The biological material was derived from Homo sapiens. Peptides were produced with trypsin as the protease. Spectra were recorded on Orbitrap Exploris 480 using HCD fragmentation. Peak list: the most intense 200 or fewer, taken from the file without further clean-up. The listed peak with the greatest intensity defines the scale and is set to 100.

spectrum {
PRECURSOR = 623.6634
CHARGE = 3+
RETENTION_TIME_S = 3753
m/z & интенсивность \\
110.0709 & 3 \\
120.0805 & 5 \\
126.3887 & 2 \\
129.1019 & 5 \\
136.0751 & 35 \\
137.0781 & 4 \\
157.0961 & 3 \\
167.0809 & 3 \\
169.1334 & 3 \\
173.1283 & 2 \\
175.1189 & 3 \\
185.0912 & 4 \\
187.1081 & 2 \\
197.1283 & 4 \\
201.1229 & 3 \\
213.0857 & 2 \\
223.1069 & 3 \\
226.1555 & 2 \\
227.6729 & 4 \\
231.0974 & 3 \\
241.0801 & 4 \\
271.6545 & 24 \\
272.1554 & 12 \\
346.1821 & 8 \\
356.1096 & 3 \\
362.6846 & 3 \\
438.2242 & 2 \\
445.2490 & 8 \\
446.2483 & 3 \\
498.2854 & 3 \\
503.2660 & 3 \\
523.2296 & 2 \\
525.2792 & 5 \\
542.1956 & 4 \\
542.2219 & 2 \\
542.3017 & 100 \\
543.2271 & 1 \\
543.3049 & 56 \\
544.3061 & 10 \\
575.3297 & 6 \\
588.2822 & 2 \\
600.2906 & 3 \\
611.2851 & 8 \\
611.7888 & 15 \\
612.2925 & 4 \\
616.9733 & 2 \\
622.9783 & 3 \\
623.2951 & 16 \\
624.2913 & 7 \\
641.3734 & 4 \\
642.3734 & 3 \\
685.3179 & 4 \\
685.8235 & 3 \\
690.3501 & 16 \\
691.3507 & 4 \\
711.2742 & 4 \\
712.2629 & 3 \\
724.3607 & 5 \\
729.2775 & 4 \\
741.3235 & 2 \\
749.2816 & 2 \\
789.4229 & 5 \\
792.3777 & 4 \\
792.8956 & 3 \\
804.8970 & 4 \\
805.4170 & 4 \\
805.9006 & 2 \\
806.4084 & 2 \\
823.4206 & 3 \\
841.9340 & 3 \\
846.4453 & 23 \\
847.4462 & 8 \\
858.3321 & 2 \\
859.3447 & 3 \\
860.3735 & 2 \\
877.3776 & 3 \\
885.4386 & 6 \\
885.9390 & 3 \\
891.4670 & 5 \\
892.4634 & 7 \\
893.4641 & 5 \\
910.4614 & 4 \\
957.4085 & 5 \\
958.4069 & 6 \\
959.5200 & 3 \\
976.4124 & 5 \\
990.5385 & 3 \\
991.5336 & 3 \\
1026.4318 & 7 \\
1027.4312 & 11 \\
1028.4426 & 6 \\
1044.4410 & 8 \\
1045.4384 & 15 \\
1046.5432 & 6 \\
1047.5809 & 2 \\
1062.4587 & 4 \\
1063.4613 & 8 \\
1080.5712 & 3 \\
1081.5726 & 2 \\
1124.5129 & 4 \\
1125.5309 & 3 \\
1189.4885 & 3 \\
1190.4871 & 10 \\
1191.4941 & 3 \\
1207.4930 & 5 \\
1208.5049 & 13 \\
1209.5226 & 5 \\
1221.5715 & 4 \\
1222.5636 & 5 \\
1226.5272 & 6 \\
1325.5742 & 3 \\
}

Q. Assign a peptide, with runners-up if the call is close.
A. PKPSAQDVSLGVDWLTR
ID confidence: 99%

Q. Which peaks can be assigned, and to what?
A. y1 (175.1189), b2 (226.1555), b7++ (362.6846), b10-H2O++ (503.2660), y4 (575.3297), y5 (690.3501), y5 isotope (691.3507), b7 (724.3607), y6 (789.4229), b8-H2O (805.4170), b8-NH3 (806.4084), y7 (846.4453), y7 isotope (847.4462), b9 (910.4614), y8 (959.5200), b11 (1080.5712), b11 isotope (1081.5726)

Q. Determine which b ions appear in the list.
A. b2, b7, b9 and b11.

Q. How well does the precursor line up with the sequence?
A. Taking 623.6670 as the calculated m/z, the error equals -5.8 ppm.